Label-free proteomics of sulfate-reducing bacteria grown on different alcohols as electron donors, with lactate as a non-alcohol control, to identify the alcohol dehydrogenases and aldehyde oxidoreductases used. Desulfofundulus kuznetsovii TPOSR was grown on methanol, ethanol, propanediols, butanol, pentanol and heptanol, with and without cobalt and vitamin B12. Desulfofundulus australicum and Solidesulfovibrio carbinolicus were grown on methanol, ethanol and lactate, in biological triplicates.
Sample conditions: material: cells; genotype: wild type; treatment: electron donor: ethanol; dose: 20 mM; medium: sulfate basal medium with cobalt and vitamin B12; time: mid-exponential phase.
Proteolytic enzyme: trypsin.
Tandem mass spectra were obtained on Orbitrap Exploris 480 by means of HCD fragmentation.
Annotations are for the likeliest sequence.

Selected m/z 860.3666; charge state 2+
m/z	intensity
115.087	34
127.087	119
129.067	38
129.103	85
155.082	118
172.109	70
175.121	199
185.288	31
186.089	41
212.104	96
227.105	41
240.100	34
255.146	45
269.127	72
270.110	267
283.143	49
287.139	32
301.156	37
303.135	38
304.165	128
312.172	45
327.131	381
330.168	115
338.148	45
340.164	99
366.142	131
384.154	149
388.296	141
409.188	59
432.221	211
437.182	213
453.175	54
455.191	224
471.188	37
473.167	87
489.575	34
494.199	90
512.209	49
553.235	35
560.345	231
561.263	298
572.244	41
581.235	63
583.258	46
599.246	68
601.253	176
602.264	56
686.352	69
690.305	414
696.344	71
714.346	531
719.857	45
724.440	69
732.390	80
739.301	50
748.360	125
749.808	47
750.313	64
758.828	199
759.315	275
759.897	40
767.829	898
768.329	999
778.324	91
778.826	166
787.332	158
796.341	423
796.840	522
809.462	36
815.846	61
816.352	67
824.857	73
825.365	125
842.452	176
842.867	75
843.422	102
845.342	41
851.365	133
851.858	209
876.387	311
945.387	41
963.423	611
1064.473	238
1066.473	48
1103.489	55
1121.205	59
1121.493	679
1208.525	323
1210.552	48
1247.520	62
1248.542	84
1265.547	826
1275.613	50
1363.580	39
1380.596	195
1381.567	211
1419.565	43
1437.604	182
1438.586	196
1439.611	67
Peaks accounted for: 127.09 is int GP-CO, 129.07 is b2, 155.08 is int GP, 175.12 is y1, 186.09 is b3, 212.10 is int GGP, 255.15 is a4, 269.13 is int GGPG, 270.11 is int PGD, 283.14 is b4, 287.14 is y2-NH3, 303.14 is int GSGT, 304.17 is y2, 327.13 is int GPGD, 340.16 is b5, 432.22 is y3, 437.18 is b6-H2O, 455.19 is b6, 471.19 is int PGDGSG, 494.20 is b7-H2O, 512.21 is b7, 561.26 is y4, 581.24 is b8-H2O, 599.25 is b8, 690.31 is y5, 739.30 is b10-H2O, 758.83 is y14-H2O 2+, 759.32 is y14-NH3 2+, 767.83 is y14 2+, 768.33 is y14 2+ isotope, 787.33 is y15-H2O 2+, 796.34 is y15 2+, 796.84 is y15 2+ isotope, 815.85 is y16-H2O 2+, 816.35 is y16-H2O 2+ isotope, 824.86 is y16 2+, 825.37 is y16 2+ isotope, 851.37 is parent-H2O 2+, 851.86 is parent-NH3 2+, 876.39 is y6, 963.42 is y7, 1064.47 is y8, 1103.49 is y9-H2O, 1121.49 is y9, 1208.53 is y10, 1247.52 is y11-H2O, 1265.55 is y11, 1437.60 is y13
Peptide candidates:
1. AGGPGDGSGTSWEEQER (99%)
Molecular formula: C69H102N22O30; Explained intensity: 70%; Bond coverage: 16 of 16; Measured neutral mass: 1718.719 Da